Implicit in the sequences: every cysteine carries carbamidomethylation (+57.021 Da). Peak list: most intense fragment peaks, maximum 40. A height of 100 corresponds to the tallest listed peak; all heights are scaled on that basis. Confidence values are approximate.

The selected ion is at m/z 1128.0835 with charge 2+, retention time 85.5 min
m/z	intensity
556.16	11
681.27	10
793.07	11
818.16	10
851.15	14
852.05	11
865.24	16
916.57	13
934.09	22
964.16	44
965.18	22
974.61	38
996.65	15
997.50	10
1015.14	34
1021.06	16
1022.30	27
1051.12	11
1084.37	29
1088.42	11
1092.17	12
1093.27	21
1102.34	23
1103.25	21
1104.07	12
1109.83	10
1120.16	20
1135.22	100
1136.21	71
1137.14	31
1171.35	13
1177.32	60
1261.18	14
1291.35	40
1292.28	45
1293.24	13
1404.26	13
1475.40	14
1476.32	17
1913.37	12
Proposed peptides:
1) VYCPLFAIGVPGYFN[+0.9840]GGVPVK	fairly high, 95%
Modifications: deamidation on N15
Mass error: +1.2 ppm
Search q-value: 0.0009
Identified fragments:
556.16	11	y6
681.27	10	unassigned
793.07	11	unassigned
818.16	10	y8
851.15	14	b7
852.05	11	unassigned
865.24	16	unassigned
916.57	13	y18 2+
934.09	22	unassigned
964.16	44	b8
965.18	22	b8 isotope
974.61	38	unassigned
996.65	15	y19 2+
997.50	10	unassigned
1015.14	34	unassigned
1021.06	16	b9
1022.30	27	unassigned
1051.12	11	unassigned
1084.37	29	unassigned
1088.42	11	unassigned
1092.17	12	a10
1093.27	21	unassigned
1102.34	23	b10-H2O
1103.25	21	unassigned
1104.07	12	unassigned
1109.83	10	unassigned
1120.16	20	b10
1135.22	100	y11
1136.21	71	y11 isotope
1137.14	31	unassigned
1171.35	13	unassigned
1177.32	60	unassigned
1261.18	14	unassigned
1291.35	40	y13
1292.28	45	unassigned
1293.24	13	unassigned
1404.26	13	y14
1475.40	14	y15
1476.32	17	unassigned
1913.37	12	unassigned

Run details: The enzyme used for digestion was trypsin. For these spectra the fragmentation method was CID. Fragments were measured at unit resolution, so match them within 0.5 m/z.